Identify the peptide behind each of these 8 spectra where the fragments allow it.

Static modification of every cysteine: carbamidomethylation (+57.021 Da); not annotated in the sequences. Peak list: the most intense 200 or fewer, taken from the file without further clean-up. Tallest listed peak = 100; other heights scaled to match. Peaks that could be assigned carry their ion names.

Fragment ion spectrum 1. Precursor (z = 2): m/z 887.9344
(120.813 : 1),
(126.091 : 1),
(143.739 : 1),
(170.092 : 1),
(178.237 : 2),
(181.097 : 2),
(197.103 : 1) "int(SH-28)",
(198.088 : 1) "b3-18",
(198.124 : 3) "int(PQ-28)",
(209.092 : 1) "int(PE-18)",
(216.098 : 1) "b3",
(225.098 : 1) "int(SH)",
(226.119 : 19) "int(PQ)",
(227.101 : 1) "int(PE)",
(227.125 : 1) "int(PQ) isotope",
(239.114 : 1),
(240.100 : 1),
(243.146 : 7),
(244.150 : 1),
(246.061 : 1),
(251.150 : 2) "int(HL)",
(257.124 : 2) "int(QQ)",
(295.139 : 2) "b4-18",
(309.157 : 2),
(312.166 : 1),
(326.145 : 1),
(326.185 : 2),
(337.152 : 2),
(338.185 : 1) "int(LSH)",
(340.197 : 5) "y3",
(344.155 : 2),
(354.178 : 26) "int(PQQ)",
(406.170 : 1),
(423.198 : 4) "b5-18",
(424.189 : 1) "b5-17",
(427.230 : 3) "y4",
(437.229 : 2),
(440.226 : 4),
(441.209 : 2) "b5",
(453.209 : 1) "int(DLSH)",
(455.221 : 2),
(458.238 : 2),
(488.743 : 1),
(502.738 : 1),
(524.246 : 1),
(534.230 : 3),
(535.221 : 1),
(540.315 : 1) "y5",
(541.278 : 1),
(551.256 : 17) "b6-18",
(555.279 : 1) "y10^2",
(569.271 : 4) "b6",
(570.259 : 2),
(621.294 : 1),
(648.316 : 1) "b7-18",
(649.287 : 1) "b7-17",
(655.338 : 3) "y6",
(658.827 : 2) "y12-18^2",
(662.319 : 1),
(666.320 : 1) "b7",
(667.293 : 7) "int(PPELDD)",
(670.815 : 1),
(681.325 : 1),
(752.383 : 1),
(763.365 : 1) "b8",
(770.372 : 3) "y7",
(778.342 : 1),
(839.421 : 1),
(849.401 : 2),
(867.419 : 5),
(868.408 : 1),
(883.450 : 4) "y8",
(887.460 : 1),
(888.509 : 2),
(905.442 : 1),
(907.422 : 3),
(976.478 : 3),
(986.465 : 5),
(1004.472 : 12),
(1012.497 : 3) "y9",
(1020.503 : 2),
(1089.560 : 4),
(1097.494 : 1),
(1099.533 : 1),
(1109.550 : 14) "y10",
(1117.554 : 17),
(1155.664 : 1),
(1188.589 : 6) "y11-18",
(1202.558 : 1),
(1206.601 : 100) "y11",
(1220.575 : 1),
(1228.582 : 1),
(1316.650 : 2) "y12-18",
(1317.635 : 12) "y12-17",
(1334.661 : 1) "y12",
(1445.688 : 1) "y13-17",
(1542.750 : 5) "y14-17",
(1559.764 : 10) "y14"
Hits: {"GGTPQQPPELDDLSHLA": "near certain"}

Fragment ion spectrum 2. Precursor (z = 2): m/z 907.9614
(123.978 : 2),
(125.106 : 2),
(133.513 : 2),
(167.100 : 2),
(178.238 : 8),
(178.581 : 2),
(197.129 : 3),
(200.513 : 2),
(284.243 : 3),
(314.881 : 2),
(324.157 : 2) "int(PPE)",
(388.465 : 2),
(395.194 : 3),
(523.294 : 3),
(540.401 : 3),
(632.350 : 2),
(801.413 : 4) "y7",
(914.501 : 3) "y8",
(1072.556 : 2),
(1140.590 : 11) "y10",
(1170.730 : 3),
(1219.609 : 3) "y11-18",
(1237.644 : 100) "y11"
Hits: {"ESLTFPPEIPISEEAR": "very likely"}

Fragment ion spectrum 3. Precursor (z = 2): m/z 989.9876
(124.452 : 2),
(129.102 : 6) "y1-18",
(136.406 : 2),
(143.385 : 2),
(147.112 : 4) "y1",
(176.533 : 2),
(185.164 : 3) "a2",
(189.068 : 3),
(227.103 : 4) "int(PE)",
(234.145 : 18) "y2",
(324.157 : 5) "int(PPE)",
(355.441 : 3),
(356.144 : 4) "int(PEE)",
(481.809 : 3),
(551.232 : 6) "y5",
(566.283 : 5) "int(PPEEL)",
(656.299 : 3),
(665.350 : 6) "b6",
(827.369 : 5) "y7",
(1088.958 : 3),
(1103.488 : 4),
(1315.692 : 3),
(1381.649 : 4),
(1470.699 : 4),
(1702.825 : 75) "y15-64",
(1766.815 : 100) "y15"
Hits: {"VLPPEELVQM[Oxidation]YIDSDSK": "very likely"}

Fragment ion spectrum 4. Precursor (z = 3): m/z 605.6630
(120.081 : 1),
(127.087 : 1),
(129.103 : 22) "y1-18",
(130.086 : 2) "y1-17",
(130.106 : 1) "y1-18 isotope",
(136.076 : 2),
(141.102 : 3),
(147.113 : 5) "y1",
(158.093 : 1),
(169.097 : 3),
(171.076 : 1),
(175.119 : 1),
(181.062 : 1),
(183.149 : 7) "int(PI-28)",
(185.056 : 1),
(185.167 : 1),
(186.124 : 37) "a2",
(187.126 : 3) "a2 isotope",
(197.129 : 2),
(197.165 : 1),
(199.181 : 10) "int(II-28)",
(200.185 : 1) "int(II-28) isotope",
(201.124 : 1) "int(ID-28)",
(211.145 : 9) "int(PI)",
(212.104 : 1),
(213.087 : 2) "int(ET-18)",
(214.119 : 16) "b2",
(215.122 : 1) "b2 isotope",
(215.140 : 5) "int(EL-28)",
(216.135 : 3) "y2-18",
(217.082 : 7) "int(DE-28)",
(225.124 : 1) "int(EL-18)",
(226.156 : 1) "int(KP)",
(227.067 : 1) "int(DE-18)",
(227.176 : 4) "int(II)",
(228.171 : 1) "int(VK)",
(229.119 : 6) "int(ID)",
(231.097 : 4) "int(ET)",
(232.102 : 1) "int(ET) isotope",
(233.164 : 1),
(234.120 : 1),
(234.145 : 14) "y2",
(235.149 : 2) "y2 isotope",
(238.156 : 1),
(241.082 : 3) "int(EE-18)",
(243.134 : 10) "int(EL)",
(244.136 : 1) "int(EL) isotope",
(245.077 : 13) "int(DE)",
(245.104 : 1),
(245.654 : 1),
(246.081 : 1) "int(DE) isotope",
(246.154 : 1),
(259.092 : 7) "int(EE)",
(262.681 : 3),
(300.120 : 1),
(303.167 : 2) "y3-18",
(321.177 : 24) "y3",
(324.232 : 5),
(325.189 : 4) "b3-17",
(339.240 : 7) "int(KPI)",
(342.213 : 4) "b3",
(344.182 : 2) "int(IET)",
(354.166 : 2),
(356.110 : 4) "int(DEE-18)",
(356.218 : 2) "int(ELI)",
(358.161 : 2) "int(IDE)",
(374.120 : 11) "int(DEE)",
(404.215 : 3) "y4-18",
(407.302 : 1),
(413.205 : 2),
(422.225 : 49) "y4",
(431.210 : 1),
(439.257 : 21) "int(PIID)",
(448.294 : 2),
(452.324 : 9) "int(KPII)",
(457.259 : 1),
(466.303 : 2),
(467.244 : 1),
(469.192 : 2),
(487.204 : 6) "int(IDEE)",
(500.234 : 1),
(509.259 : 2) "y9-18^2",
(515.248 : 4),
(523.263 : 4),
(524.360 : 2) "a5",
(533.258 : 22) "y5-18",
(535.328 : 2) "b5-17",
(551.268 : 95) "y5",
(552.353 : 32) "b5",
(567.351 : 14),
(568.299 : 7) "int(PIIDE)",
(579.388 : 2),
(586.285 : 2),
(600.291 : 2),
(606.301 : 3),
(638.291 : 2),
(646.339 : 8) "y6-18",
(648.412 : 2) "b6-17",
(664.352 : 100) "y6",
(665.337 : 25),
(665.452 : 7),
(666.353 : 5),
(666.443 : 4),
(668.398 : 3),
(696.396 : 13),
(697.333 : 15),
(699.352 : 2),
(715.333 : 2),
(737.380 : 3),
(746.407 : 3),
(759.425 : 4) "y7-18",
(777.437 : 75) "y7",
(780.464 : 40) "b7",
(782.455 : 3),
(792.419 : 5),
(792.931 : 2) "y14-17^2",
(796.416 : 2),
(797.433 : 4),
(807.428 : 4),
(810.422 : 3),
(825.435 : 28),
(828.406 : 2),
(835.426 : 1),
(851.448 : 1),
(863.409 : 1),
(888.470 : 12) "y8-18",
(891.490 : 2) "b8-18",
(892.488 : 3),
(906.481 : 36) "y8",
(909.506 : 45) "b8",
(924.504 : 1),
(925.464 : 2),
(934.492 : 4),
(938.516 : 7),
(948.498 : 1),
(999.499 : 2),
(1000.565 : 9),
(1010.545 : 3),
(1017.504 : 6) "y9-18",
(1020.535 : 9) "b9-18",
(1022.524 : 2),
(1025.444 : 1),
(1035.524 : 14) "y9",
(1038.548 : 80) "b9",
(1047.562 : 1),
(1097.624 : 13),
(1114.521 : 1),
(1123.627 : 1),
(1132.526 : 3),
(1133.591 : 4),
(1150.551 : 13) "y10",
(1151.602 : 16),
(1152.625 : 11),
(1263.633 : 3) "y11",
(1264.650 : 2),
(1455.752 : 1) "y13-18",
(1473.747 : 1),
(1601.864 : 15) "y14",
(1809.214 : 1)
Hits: {"NVKPIIDEELIETSSK": "near certain"}

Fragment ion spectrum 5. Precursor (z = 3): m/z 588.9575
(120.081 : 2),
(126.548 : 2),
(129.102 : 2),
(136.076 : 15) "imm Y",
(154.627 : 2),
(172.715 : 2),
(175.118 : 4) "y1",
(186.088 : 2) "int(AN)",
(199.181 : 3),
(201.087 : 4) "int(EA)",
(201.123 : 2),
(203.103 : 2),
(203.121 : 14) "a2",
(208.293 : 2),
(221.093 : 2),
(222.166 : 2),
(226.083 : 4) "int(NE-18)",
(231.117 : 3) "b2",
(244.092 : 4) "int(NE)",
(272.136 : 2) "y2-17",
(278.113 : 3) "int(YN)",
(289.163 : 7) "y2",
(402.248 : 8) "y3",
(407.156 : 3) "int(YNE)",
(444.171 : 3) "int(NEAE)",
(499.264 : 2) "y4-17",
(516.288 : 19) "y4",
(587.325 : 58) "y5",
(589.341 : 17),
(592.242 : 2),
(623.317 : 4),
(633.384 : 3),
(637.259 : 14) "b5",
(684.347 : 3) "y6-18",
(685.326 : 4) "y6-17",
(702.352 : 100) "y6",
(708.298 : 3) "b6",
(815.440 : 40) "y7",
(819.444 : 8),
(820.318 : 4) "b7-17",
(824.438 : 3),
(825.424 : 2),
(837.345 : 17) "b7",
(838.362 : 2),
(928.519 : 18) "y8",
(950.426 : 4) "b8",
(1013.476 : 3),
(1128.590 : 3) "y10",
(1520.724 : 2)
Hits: {"MVYNEAELLDANINR": "near certain"}

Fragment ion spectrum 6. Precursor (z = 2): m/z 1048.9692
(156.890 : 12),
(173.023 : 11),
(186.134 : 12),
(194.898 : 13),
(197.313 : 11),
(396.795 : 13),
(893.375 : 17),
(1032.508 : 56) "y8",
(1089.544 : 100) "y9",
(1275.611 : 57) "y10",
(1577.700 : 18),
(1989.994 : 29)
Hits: {"GAGFTSDGEWGPNLEEFQR": "toss-up"}

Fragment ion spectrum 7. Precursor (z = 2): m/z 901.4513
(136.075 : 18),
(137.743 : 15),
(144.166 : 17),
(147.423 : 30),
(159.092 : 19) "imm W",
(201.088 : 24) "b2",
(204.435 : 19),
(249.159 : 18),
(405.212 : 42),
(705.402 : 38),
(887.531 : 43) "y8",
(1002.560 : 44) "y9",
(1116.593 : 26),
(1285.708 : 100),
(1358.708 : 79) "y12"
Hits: {"AEGWNELDSLGEQLIK": "very likely"}

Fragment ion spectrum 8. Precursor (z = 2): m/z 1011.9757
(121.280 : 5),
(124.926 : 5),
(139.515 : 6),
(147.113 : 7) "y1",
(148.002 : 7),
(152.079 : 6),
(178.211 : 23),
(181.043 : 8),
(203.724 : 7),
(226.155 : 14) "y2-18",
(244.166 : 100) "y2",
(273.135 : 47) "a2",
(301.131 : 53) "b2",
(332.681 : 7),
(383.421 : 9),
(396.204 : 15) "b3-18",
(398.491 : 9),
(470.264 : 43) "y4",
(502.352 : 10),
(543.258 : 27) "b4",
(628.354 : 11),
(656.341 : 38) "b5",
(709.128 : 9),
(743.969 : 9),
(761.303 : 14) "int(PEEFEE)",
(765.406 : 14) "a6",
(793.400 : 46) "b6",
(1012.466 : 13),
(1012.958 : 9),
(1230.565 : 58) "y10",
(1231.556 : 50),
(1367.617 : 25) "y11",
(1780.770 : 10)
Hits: {"HYIELHPEEFEEPEPK": "very likely"}

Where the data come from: Species in the dataset: Spodoptera frugiperda and Trichoplusia ni. The peptides result from digestion with trypsin. Note that fragments of known charge are reported as if singly charged.